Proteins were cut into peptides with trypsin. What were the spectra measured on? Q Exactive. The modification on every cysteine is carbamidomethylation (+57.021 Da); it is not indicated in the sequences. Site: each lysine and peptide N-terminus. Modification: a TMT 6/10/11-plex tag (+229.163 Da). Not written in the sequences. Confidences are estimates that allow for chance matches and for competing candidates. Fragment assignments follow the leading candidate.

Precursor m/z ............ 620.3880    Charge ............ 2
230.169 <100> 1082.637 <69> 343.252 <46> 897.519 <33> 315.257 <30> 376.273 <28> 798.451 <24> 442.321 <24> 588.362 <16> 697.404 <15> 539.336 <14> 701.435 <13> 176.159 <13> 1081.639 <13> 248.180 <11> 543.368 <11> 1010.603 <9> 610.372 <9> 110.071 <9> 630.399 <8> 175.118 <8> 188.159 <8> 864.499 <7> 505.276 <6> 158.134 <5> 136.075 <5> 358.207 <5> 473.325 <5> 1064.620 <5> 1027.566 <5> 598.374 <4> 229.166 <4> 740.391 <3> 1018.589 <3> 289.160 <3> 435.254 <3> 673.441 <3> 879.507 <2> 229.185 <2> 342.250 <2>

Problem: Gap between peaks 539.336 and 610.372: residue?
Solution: Between the peaks lies a gap of 71.036, matching alanine (A), for which the residue mass is 71.037.

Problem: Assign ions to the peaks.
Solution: y1 +K = 376.273 | y2 +Y = 539.336 | y3 +A = 610.372 | y4 +S = 697.404 | y5 +T = 798.451 | y6 +V = 897.519 | b1 +I = 343.252 | b2 +V = 442.321 | b3 +T = 543.368 | b4 +S = 630.399 | b5 +A = 701.435 | b6 +Y = 864.499 | y6-H2O = 879.507 | a1 = 315.257 | a5 = 673.441 | Imm-Y = 136.075 | cleaved tag = 230.169

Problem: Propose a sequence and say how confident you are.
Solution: IVTSAYK 99%